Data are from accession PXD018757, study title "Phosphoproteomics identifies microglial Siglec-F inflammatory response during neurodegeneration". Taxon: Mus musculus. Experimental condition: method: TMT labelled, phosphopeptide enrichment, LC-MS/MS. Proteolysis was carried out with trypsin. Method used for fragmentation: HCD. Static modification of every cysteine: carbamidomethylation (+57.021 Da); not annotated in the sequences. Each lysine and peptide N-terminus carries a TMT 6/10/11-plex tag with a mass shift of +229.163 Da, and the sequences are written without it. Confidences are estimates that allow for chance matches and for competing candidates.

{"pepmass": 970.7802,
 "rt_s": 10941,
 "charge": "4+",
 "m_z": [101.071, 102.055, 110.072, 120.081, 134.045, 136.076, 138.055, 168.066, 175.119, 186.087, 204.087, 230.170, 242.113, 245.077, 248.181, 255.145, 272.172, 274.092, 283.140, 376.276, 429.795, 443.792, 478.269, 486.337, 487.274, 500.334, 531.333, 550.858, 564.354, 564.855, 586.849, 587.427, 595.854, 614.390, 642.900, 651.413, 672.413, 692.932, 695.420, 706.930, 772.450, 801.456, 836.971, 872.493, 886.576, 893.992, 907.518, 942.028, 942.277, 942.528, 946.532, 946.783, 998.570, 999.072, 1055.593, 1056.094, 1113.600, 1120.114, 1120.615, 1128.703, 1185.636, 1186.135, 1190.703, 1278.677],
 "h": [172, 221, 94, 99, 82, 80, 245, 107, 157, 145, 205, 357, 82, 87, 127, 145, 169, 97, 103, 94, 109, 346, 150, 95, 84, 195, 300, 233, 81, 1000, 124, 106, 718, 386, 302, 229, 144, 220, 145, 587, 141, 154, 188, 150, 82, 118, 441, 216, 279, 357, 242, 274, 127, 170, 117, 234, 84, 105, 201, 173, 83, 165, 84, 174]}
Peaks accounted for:
* 101.071 = Q immonium
* 102.055 = E immonium
* 175.119 = y1
* 186.087 = internal-GQ
* 230.170 = whole tag
* 245.077 = internal-DE
* 255.145 = y2-17
* 272.172 = y2
* 283.140 = internal-PGQ
* 443.792 = b4^2+
* 500.334 = b5^2+
* 531.333 = y9^2+
* 564.855 = b6^2+
* 586.849 = y10-18^2+
* 587.427 = b1
* 595.854 = y10^2+
* 614.390 = b7^2+
* 642.900 = b8^2+
* 695.420 = y6
* 706.930 = b9^2+
* 772.450 = b10^2+
* 836.971 = b11^2+
* 886.576 = b4
* 893.992 = b12^2+
* 907.518 = y16^2+
* 942.028 = b13-17^2+
* 942.528 = b13-17^2+ isotope
* 998.570 = y18-98^2+
* 999.072 = y18-98^2+ isotope
* 1055.593 = y19-98^2+
* 1056.094 = y19-98^2+ isotope
* 1120.114 = y20-98^2+
* 1120.615 = y20-98^2+ isotope
* 1128.703 = b6
* 1185.636 = y21-98^2+
* 1186.135 = y21-98^2+ isotope
* 1190.703 = y10
Sequence: KIGELEVGQMENIS(+79.97)PGQIIDEPIRPVNIPR - 0.99
Chemical formula: C162[13C]8H286N43[15N]2O53PS
Precursor mass error: +4.7 ppm
Intensity explained: 69%
Backbone bonds with an ion: 16 of 29
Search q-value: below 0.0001
Precursor neutral mass: 3879.092 Da
Residues whose order the peaks leave open: I2-E4, I13-S14, P15-D20, P22-R24, P25-I28